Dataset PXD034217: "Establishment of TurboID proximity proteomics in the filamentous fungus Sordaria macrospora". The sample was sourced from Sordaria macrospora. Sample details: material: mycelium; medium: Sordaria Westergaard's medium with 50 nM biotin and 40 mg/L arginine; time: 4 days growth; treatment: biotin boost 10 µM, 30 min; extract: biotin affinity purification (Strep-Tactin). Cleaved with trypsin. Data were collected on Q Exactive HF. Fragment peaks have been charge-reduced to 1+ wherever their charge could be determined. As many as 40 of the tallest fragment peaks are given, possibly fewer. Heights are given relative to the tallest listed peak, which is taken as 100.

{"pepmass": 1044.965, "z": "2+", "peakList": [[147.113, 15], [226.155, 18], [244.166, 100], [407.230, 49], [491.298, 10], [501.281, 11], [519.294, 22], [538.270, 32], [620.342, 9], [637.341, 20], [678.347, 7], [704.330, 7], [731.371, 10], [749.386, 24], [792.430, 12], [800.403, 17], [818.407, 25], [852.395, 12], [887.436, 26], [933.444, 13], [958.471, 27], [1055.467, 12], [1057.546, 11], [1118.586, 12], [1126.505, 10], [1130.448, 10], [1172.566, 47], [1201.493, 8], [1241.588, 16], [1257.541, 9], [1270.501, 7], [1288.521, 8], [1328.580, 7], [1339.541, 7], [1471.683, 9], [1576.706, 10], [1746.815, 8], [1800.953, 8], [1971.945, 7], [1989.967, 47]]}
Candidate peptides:
* GLDQVFTAMAGSDANETAYK, probable
Modifications: none
Formula: C89H137N23O33S
Calculated monoisotopic mass: 2087.9470 Da
Matched intensity: 9%
Organism: Sordaria macrospora
Observed mass: 2087.915 Da
Order not fixed by the main ion series: G1-V5, F6-T7, G11-Y19
Annotation:
m/z 147.11: y1
m/z 1055.47: y10
m/z 1126.51: y11
m/z 1257.54: y12
m/z 1328.58: y13
m/z 1576.71: y15